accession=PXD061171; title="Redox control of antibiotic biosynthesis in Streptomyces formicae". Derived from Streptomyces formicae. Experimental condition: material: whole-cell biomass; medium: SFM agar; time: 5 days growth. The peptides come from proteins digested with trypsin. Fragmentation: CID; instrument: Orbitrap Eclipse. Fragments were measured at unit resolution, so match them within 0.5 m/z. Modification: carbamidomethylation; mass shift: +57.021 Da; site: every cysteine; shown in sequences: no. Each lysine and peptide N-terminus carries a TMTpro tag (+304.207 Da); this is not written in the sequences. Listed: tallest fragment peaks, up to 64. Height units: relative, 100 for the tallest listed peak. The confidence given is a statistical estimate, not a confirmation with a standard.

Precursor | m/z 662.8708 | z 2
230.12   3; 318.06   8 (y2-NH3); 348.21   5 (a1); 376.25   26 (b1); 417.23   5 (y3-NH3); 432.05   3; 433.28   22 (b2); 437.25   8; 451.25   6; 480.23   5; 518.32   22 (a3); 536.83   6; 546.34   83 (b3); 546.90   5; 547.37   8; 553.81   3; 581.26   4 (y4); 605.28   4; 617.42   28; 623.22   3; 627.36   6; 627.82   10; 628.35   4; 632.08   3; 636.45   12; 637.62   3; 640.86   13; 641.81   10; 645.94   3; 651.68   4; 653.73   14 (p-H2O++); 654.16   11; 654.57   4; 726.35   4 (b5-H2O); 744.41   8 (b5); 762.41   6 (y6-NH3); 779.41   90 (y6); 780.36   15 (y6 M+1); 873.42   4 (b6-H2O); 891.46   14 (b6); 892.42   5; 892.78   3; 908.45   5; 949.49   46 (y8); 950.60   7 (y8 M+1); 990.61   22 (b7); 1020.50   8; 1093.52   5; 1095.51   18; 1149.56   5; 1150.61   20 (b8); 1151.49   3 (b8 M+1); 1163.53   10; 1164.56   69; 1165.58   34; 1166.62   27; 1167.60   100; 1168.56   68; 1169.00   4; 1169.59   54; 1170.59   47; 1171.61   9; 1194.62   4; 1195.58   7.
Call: AGIPTFVCR (prob. 0.99)
PTMs: only the fixed ones | Theoretical neutral mass: 1323.7294 Da | Precursor error: -1.8 ppm | Bond coverage: 7 of 8